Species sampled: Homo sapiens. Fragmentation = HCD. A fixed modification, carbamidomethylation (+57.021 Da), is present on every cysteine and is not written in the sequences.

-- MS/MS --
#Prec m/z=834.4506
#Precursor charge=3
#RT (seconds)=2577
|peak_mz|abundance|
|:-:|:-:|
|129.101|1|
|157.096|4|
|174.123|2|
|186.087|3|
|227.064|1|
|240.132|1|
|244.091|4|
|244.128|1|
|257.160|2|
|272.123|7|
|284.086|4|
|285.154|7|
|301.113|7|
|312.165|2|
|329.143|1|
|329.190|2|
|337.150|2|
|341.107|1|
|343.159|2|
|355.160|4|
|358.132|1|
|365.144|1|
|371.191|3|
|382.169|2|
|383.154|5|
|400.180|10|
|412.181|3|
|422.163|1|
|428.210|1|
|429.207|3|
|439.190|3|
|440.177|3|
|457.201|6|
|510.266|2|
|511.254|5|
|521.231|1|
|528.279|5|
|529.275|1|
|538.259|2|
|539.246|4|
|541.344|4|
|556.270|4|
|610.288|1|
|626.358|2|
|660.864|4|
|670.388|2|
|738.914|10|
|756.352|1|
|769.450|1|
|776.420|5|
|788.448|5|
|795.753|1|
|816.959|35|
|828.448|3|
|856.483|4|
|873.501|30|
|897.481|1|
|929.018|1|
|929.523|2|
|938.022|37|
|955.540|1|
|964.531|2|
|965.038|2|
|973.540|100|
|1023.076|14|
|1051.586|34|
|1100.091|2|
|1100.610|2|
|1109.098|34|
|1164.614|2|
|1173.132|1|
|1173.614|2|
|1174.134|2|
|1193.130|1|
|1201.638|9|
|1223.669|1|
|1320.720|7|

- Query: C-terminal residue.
  Arginine, written R.

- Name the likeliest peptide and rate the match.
  VGQDGVAELGVRPGGGPVSVELVGPR (prob. 0.99)

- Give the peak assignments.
  y3	329.190
y5	541.344
y6	670.388
y7	769.450
y8	856.483
y13	1223.669
y14	1320.720
y14^2	660.864
y15^2	738.914
y16^2	788.448
y17^2	816.959
y18^2	873.501
y19^2	938.022
y20^2	973.540
y21^2	1023.076
y22^2	1051.586
y23^2	1109.098
y24^2	1173.132
y25^2	1201.638
b2	157.096
b3	285.154
b4	400.180
b5	457.201
b6	556.270
b8	756.352
y3-NH3	312.165
y19-H2O^2	929.018
y20-H2O^2	964.531
y23-H2O^2	1100.091
y25-NH3^2	1193.130
b4-H2O	382.169
b4-NH3	383.154
b5-H2O	439.190
b5-NH3	440.177
b6-H2O	538.259
b6-NH3	539.246
a2	129.101
a3	257.160
a5	429.207
prec-H2O^3	828.448
int GQ	186.087
int QD	244.091
int DGV	272.123
int GQD	301.113
int DGVA	343.159
int GQDG	358.132
int AELG	371.191
y19-H2O^2 iso1	929.523
y20-H2O^2 iso1	965.038

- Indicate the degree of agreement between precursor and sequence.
  Error -3.9 ppm vs. calculated m/z 834.4539.

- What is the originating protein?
  Immunoglobulin superfamily member 8 (IGSF8, Q969P0), residues 500 to 525.